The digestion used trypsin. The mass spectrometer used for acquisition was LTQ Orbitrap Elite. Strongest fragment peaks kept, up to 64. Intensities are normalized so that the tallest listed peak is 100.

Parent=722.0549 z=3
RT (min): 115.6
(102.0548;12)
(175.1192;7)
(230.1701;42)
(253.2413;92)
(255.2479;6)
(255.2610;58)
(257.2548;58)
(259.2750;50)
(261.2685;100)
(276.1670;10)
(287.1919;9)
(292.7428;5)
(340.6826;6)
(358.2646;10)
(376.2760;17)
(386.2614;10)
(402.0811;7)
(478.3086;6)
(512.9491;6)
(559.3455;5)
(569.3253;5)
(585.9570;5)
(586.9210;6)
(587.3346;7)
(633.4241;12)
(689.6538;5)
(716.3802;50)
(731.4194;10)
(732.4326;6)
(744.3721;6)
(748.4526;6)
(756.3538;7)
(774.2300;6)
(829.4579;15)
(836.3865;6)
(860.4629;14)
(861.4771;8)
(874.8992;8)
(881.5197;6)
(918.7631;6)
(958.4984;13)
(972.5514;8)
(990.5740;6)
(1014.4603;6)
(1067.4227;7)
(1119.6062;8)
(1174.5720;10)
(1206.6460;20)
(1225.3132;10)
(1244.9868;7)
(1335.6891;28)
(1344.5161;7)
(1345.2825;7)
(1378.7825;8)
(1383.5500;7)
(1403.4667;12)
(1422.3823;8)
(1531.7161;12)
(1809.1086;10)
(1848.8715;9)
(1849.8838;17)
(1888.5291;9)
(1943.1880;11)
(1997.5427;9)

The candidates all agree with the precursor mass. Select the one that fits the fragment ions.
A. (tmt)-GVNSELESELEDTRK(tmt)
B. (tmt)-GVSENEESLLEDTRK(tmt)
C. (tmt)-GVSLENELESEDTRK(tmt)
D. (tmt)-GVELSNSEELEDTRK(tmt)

Answer A: (tmt)-GVNSELESELEDTRK(tmt). The number of matched b and y ions is 15 for A, 9 for B, 10 for C and 11 for D.

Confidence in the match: 99%
Peak labels:
b5	716.3802
whole tag	230.1701
y9	1335.6891
y8	1206.6460
y1	376.2760
b6	829.4579
y5-17	860.4629
b7	958.4984
imm(E)	102.0548
b12	1531.7161
y3	633.4241
a2	358.2646
y4-17	731.4194
b2	386.2614
b9	1174.5720
b1	287.1919
y7	1119.6062
y6-18	972.5514
b4	587.3346
y4	748.4526
y6	990.5740
b4-18	569.3253